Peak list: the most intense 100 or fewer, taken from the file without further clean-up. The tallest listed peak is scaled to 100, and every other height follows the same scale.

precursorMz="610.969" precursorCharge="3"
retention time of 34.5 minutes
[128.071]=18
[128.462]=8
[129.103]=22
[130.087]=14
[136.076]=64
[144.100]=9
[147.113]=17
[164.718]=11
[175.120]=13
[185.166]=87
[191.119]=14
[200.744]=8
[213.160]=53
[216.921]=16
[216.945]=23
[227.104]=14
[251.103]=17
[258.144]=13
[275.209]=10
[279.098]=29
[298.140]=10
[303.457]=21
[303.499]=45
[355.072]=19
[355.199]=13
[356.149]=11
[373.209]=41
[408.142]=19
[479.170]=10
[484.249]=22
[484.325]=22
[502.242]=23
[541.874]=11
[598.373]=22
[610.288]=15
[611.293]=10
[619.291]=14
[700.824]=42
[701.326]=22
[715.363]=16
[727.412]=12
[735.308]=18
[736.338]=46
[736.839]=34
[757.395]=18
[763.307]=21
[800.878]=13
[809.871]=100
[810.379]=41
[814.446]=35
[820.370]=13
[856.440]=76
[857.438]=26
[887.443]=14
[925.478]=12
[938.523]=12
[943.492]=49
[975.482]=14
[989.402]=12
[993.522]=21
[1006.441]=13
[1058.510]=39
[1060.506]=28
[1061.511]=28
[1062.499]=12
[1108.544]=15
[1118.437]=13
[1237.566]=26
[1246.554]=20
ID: VLFAYEDHPEEKPEK (prob. 99%)
Chemical formula: C84H123N19O27; Theoretical neutral mass: 1829.8836 Da; Explained intensity: 50%; Cleavages seen: 8 of 14; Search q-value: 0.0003; Protein: Signal peptide peptidase (spp, A7KX19); Location: 351-365; Species: Drosophila melanogaster; Neutral mass: 1829.885 Da; Stretches of unproven order: V1-L2, D7-H8, P9-K12, P13-E14
Fragment assignments:
y(13)(2+) 809.871
a(2) 185.166
y(7) 856.440
imm(Y) 136.076
b(2) 213.160
y(12)(2+) 736.338
y(11)(2+) 700.824
y(3) 373.209
y(13)(2+) 13C 810.379
y(12)(2+) 13C 736.839
y(7) 13C 857.438
y(10) 1237.566
y(1)-H2O 129.103
y(11)(2+) 13C 701.326
int(YED) 408.142
y(1) 147.113
y(9) 1108.544
y(8)-H2O 975.482
y(1)-NH3 130.087
int(PE) 227.104
y(10)(2+) 619.291
y(13)-H2O(2+) 800.878
y(2)-H2O 258.144
y(3)-H2O 355.199

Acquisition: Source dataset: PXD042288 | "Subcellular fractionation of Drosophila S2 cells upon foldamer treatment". Origin (species): Drosophila melanogaster. The study examines how synthetic foldamers that mimic double-stranded DNA affect the chromatin-bound proteome, with a focus on interference with the origin recognition complex. Drosophila cells were grown with 10 µM foldamer or without foldamer for 48 h, then separated into subcellular fractions for proteomic comparison. The sample: material: cultured cells; medium: Schneider's Drosophila medium; time: 48 h. The peptides result from digestion with trypsin. Instrument used: Q Exactive HF. Fragmentation used: HCD.